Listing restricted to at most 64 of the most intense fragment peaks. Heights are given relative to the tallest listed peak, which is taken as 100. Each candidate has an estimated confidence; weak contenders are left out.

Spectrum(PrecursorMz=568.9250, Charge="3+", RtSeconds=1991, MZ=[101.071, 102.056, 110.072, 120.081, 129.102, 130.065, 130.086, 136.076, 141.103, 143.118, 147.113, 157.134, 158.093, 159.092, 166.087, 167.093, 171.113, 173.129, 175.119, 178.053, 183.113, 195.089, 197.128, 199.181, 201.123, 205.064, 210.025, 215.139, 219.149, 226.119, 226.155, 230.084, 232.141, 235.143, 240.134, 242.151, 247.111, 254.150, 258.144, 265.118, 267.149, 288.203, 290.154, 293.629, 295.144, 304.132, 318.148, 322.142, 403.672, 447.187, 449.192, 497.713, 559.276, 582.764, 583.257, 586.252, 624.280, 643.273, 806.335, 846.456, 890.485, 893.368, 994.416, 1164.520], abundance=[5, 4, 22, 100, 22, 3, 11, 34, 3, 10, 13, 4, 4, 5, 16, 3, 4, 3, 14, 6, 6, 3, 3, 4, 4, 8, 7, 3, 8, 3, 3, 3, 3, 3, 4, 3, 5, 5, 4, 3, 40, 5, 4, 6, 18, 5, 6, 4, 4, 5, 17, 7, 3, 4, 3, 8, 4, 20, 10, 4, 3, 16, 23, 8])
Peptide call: FFVM(ox)GITSYGHGC(cam)GR - confident
PTMs: oxidation on M4 and carbamidomethylation on C13
Elemental formula: C75H109N21O21S2
Calculated mass: 1703.7548 Da
Explained intensity: 69%
Bonds covered: 10 of 14
Source protein: Transmembrane protease serine 12 (TMPRSS12, Q86WS5)
Taxon: Homo sapiens
Observed mass: 1703.753 Da
Residues whose order the peaks leave open: V3-M4, G5-I6, G12-C13
What each peak is: imm. H = 110.072, imm. F = 120.081, imm. Y = 136.076, internal GI-CO = 143.118, y1-NH3 = 158.093, internal GH-CO = 167.093, internal GI = 171.113, y1 = 175.119, internal GH = 195.089, internal IT-H2O = 197.128, internal M(ox)G = 205.064, internal IT = 215.139, y2 = 232.141, internal VM(ox) = 247.111, a2 = 267.149, y5^2 = 293.629, b2 = 295.144, internal VM(ox)G = 304.132, internal M(ox)GI = 318.148, y6^2 = 322.142, y7^2 = 403.672, y8^2 = 447.187, y4 = 449.192, y9^2 = 497.713, y11^2 = 582.764, y5 = 586.252, y6 = 643.273, y7 = 806.335, y8 = 893.368, y9 = 994.416, y11 = 1164.520

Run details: Sampled organism(s): Homo sapiens. Peptides were generated by digestion with trypsin. Spectra were acquired by HCD fragmentation.